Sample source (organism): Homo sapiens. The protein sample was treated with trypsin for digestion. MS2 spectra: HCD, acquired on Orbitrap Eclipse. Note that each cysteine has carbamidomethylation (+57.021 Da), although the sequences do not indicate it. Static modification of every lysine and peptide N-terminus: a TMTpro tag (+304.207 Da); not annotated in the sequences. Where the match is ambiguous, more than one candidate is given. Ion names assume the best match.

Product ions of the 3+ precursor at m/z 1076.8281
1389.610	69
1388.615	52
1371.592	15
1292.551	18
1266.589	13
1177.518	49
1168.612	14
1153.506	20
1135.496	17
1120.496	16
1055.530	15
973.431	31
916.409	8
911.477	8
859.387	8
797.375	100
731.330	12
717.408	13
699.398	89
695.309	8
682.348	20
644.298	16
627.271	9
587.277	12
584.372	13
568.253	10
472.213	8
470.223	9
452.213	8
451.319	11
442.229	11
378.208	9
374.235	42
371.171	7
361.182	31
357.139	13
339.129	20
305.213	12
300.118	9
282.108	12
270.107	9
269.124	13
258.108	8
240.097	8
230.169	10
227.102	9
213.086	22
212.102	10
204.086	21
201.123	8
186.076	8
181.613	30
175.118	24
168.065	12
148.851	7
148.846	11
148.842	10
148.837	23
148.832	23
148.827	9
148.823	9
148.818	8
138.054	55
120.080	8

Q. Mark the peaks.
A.
* 175.118 = y1
* 361.182 = y3
* 587.277 = y5
* 644.298 = y6
* 731.330 = y7
* 859.387 = y8
* 916.409 = y9
* 973.431 = y10
* 1120.496 = y11
* 1177.518 = y12
* 1388.615 = y14
* 472.213 = b1
* 682.348 = b3
* 797.375 = b4
* 1153.506 = b8
* 1266.589 = b9
* 627.271 = y6-NH3
* 1371.592 = y14-NH3
* 584.372 = b3-H3PO4
* 699.398 = b4-H3PO4
* 911.477 = b6-H3PO4
* 1055.530 = b8-H3PO4
* 1135.496 = b8-H2O
* 1168.612 = b9-H3PO4
* 201.123 = internal-LS
* 212.102 = internal-PN
* 213.086 = internal-DP
* 227.102 = internal-PE
* 269.124 = internal-PNG
* 282.108 = internal-PDS-H2O
* 300.118 = internal-PDS
* 357.139 = internal-PDSG
* 470.223 = internal-PDSGL
* 120.080 = immonium F
* 305.213 = cleaved tag
* 1389.610 = y14 13C

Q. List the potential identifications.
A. S[+79.9663]PLDPDSGLLSCTLPNGFGGQSGPEGER (confidence 99%)

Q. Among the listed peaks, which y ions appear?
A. y1, y3, y5, y6, y7, y8, y9, y10, y11, y12 and y14.

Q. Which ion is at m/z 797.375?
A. The peak at m/z 797.375 is b4: the first 4 residues (SPLD), charge 1+.

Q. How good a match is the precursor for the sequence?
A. -4.4 ppm, based on a calculated m/z of 1076.8328.